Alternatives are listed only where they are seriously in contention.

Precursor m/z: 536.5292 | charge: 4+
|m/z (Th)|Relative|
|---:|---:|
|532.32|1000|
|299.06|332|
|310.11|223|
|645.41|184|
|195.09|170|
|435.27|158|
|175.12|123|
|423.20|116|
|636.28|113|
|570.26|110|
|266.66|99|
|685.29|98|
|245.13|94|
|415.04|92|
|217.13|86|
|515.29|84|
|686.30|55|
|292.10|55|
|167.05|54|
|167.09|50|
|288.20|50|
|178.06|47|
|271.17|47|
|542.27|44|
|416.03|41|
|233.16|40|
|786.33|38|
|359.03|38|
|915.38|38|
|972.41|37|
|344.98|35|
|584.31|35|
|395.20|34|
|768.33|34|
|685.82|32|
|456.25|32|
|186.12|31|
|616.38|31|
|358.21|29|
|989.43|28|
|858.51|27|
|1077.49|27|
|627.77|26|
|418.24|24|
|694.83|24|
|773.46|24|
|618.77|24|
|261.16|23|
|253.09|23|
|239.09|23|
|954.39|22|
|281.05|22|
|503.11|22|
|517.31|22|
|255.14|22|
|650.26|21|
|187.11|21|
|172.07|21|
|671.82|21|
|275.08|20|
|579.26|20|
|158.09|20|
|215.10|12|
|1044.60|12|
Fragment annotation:
175.12: y1 +R
288.20: y2 +I
435.27: y3 +F
532.32: y4 +P
266.66: y4++
645.41: y5 +L
773.46: y6 +Q
195.09: b2 +GH
310.11: b3 +D
423.20: b4 +L
570.26: b5 +F
685.29: b6 +D
786.33: b7 +T
915.38: b8 +E
972.41: b9 +G
579.26: b11++ +KG
636.28: b12++ +N
685.82: b13++ +V
158.09: y1-NH3
271.17: y2-NH3
418.24: y3-NH3
515.29: y4-NH3
292.10: b3-H2O
768.33: b7-H2O
954.39: b9-H2O
627.77: b12-NH3++
167.09: a2
395.20: a4
542.27: a5
172.07: int(GN)
186.12: int(GK)
217.13: int(PF-CO)
233.16: int(LF-CO)
245.13: int(PF)
253.09: int(HD)
261.16: int(LF)
358.21: int(LPF)
Call: GHDLFDTEGKGNVQLPFIR - 99%
Monoisotopic mass: 2142.0858 Da | Precursor mass error: +0.9 ppm | Bond coverage: 16 of 18 | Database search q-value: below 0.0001 | Precursor neutral mass: 2142.088 Da

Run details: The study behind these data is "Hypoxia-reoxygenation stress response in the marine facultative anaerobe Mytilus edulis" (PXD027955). The biological source of the sample is Mytilus edulis. Experimental condition: material: digestive gland mitochondria; extract: phosphoprotein enrichment; treatment: normoxic control. Proteolysis was carried out with trypsin. Instrument used: Q Exactive.